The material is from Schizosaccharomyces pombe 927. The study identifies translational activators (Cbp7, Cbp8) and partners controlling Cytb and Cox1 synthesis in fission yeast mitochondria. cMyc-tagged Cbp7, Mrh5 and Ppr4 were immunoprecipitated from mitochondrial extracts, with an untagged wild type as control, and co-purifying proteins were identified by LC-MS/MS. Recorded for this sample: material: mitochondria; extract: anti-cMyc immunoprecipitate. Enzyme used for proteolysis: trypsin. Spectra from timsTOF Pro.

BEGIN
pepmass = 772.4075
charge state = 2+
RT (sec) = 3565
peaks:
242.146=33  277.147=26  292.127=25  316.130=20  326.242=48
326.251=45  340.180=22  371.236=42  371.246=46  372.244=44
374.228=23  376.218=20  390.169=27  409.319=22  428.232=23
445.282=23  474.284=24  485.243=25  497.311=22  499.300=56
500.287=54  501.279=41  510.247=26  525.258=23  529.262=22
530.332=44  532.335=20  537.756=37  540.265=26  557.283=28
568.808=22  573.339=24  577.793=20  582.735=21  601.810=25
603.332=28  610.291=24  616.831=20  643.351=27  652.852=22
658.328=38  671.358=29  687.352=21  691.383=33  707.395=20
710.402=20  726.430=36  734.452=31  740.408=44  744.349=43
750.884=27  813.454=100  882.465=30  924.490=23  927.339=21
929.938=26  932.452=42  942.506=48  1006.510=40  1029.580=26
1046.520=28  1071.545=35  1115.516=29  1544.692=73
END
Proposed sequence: VILM[+15.9949]EESNIQPVR
Confidence in the match: very strong, 99%
Modifications: oxidation on M4; Explained intensity: 22%; Backbone bonds with an ion: 8 of 12; Neutral mass: 1542.800 Da
Explained peaks:
326.242  b3
371.236  y3
390.169  internal LM[+15.9949]E
499.300  y4
726.430  y6
813.454  y7
924.490  y8-H2O
932.452  b8
942.506  y8
1071.545  y9